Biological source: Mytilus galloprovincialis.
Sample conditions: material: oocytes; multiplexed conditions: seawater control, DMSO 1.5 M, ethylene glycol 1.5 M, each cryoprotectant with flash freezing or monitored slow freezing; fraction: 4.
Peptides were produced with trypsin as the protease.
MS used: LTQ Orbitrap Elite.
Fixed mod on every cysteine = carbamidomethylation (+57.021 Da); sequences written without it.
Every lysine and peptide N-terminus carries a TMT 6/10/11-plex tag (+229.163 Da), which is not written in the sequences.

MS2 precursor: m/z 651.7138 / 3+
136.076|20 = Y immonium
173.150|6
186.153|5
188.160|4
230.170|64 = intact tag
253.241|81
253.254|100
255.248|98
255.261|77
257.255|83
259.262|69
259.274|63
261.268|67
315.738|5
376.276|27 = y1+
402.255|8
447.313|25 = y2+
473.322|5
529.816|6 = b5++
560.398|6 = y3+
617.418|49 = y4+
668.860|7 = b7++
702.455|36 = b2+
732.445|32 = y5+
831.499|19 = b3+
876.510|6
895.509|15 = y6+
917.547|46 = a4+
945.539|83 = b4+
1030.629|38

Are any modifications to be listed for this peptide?
Yes. Modification(s): deamidation on N7.

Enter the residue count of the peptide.
Residues: 11.

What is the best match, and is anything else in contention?
KDENIYN[Deamidated]GIAK (0.99)